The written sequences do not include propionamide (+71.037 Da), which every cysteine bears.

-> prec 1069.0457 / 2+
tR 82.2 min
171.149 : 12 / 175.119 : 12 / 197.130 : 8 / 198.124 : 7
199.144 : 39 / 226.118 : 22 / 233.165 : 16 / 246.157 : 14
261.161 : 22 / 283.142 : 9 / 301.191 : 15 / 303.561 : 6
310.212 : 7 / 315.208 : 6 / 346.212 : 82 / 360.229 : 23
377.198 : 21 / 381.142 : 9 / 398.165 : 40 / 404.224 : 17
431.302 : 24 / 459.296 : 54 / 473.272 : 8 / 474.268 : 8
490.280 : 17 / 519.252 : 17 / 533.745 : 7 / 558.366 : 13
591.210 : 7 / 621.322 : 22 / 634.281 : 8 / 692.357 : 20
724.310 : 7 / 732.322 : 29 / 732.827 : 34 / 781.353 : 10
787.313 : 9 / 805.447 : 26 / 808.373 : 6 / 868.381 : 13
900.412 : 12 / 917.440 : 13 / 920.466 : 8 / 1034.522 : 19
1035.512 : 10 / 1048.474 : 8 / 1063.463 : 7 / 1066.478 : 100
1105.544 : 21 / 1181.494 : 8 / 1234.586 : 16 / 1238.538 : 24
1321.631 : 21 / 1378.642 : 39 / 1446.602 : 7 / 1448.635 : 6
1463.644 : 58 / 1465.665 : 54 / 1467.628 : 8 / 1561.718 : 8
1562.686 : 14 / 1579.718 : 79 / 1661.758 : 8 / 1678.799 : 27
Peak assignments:
175.119,y1
246.157,y2
377.198,y3
490.280,y4
621.322,y5
692.357,y6
805.447,y7
920.466,y8
1034.522,y9
1105.544,y10
1234.586,y11
1321.631,y12
1378.642,y13
1465.665,y14
1579.718,y15
1678.799,y16
199.144,b2
346.212,b3
459.296,b4
558.366,b5
1448.635,y14-NH3
1561.718,y15-H2O
1562.686,y15-NH3
781.353,y15-H2O^2
1661.758,y16-NH3
171.149,a2
431.302,a4
233.165,internal FL-CO
261.161,internal FL
360.229,internal VFL
474.268,internal FLVN
Peptide call: VVFLVNSGSEANDLAMLMAR
Conf.: 0.99
Modifications: none | Formula: C92H153N25O29S2 | Theoretical neutral mass: 2136.0707 Da | Cleavages seen: 18 of 19 | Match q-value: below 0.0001 | Protein match: Alanine--glyoxylate aminotransferase 2, mitochondrial (AGXT2, Q17QF0)

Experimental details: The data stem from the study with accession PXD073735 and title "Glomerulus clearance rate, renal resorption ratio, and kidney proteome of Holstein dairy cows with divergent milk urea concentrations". Species of origin: Bos taurus. The sample: strain: German Holstein; material: kidney cortex and medulla; medium: total mixed ration, 15% crude protein. Peptides were generated by digestion with trypsin. MS/MS acquired on Q Exactive HF.